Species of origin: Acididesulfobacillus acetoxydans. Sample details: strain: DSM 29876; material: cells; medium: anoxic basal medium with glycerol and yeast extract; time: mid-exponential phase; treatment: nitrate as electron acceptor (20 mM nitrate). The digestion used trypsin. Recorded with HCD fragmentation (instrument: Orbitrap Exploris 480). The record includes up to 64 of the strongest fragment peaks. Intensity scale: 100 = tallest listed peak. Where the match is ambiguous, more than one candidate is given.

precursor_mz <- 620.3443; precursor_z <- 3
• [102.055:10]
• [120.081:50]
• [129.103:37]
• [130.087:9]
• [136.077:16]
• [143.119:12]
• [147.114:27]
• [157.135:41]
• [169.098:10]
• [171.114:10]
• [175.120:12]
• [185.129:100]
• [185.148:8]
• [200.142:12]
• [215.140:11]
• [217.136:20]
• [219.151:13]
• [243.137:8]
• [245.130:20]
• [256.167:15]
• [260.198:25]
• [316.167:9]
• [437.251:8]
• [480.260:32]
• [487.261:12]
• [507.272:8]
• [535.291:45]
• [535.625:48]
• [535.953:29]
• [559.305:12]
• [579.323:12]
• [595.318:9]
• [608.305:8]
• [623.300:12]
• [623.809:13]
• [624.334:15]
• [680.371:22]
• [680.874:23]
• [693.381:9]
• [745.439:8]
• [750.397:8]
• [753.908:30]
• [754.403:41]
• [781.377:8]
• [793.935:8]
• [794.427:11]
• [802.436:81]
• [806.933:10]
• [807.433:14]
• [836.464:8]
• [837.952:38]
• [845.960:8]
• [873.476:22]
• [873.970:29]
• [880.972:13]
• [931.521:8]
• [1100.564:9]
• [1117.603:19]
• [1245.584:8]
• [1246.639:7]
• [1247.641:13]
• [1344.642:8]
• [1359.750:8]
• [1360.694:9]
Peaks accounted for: 147.114 (y1) | 260.198 (y2) | 931.521 (y8) | 1117.603 (y9) | 559.305 (y9(2+)) | 1246.639 (y10) | 1359.750 (y11) | 680.371 (y11(2+)) | 753.908 (y12(2+)) | 802.436 (y13(2+)) | 535.291 (y13(3+)) | 837.952 (y14(2+)) | 873.476 (y15(2+)) | 185.129 (b2) | 256.167 (b3) | 129.103 (y1-H2O) | 130.087 (y1-NH3) | 1100.564 (y9-NH3) | 157.135 (a2) | 169.098 (internal AP) | 215.140 (internal LE-CO) | 217.136 (internal PF-CO) | 243.137 (internal LE) | 245.130 (internal PF) | 316.167 (internal APF) | 487.261 (internal PFLE) | 102.055 (Imm-E) | 120.081 (Imm-F) | 535.625 (y13(3+) isotope) | 680.874 (y11(2+) isotope) | 754.403 (y12(2+) isotope) | 873.970 (y15(2+) isotope)
Putative peptide: LAAPFLEWADRETVLK (prob. 99%)
Elemental formula: C87H135N21O24; Calculated mass: 1857.9989 Da; Explained intensity: 70%; Bonds covered: 10 of 15; Protein match: Sulfite reductase (NADPH) (DEACI_4027, A0A8S0WRB9); Residues: 245-260; Protein's organism: Acididesulfobacillus acetoxydans; Precursor neutral mass: 1858.011 Da; Order not fixed by the main ion series: A9-V14